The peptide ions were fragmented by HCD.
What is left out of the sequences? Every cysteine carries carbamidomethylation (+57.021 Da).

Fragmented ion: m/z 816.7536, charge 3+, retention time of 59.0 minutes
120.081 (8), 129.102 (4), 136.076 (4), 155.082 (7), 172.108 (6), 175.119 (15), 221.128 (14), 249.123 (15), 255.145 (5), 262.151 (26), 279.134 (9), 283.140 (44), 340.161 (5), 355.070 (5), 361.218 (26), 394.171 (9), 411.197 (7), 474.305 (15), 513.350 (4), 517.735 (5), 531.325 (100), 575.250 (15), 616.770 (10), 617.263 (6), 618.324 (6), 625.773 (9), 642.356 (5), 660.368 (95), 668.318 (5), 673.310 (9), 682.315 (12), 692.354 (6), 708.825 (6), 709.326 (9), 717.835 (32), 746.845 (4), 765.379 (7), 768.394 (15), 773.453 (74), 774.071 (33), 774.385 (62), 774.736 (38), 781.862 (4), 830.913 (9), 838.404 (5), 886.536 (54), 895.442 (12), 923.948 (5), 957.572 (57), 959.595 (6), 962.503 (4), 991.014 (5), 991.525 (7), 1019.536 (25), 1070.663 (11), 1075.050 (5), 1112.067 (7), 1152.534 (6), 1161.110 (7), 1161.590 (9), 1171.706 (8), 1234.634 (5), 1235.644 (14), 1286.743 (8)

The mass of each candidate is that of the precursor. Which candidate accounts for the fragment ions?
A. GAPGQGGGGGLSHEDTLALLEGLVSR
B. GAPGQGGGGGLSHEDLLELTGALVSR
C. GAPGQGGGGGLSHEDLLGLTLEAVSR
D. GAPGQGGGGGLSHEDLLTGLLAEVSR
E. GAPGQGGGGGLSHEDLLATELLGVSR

Candidate A.

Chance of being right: 0.99
Ions assigned: y(1) (175.119), y(2) (262.151), y(3) (361.218), y(4) (474.305), y(5) (531.325), y(6) (660.368), y(7) (773.453), y(8) (886.536), y(9) (957.572), y(10) (1070.663), y(11) (1171.706), y(12) (1286.743), y(19)++ (962.503), y(20)++ (991.014), y(21)++ (1019.536), y(23)++ (1112.067), y(24)+++ (774.071), b(4) (283.140), b(5) (411.197), b(18)++ (781.862), b(19)++ (838.404), y(3)-H2O++ (172.108), y(6)-H2O (642.356), y(22)-NH3++ (1075.050), b(5)-NH3 (394.171), a(4) (255.145), internal PG (155.082), internal PGQG (340.161)